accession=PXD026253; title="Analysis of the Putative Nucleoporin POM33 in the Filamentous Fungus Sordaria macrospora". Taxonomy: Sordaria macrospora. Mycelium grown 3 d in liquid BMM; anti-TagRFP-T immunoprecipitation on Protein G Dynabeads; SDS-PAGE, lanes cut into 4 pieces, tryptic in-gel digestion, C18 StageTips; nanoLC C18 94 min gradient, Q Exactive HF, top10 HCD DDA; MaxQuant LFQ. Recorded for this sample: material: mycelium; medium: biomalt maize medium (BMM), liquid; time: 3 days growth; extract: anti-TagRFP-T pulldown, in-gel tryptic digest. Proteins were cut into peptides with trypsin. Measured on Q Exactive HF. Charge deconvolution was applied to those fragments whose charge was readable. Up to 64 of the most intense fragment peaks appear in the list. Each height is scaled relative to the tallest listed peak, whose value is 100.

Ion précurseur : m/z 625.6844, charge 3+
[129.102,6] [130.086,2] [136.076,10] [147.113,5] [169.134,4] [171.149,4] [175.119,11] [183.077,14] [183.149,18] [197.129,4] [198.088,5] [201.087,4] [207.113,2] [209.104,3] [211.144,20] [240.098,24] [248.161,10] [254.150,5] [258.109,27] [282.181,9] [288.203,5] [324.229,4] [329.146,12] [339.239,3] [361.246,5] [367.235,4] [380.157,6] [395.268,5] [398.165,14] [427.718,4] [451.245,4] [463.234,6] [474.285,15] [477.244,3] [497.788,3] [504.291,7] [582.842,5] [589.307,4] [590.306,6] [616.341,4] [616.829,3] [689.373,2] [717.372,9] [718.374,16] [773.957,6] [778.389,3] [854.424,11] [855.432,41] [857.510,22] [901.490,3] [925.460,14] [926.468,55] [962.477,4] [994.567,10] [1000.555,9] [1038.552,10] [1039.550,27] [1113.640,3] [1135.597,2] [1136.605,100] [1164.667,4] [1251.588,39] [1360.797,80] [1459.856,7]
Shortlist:
1. (+27.99)-ATGASVPVGIHPSNVVITK: 0.85
PTMs: formylation on the N-terminus; Calculated mass: 1874.0262 Da; Intensity explained: 35%; Bond coverage: 11 of 18; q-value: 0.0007; Taxon: Sordaria macrospora; Precursor neutral mass: 1874.031 Da; Stretches of unproven order: A1-T2, P7-V8, G9-I10, P12-V16
Fragment ions: 129.10 y1-H2O+, 130.09 y1-NH3+, 147.11 y1+, 183.08 b2-H2O+, 201.09 b2+, 240.10 b3-H2O+, 248.16 y2+, 254.15 int PVG, 258.11 b3+, 329.15 b4+, 361.25 y3+, 367.24 int PVGI, 398.17 b5-H2O+, 497.79 y9++, 504.29 int PVGIH, 582.84 y11++, 773.96 y15++, 857.51 y8+, 994.57 y9+, 1164.67 y11+, 1360.80 y13+, 1459.86 y14+